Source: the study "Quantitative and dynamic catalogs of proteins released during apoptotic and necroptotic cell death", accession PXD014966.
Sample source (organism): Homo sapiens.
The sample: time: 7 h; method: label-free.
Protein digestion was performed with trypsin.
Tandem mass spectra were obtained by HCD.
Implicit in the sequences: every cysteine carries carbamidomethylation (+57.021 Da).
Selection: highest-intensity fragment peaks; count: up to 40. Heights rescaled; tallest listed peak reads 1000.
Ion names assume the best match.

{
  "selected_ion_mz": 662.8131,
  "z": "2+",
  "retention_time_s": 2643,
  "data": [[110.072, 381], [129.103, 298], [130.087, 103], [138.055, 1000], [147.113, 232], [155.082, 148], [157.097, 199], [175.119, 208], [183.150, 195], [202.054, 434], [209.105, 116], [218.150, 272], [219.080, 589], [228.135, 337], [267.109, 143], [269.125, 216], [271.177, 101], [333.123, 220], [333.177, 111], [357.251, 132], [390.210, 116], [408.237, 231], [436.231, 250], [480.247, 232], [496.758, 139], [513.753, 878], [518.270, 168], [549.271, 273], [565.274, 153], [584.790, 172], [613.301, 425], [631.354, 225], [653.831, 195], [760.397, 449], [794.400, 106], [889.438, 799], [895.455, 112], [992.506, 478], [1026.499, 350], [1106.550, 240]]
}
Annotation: 147.113 [y1+], 218.150 [y2+], 333.177 [y3+], 480.247 [y4+], 794.400 [y7+], 895.455 [y8+], 992.506 [y9+], 496.758 [y9++], 1106.550 [y10+], 219.080 [b2+], 333.123 [b3+], 129.103 [y1-H2O+], 130.087 [y1-NH3+], 155.082 [b2-CH4SO+], 269.125 [b3-CH4SO+]
Top hit: AM[Oxidation]NPTNTVFDAK (99%)
Modifications: oxidation on M2
Elemental formula: C56H89N15O20S
Calculated mass: 1323.6129 Da
Error: -0.9 ppm
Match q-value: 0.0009
Protein match: Heat shock cognate 71 kDa protein (HSPA8, P11142)
Residues: 60-71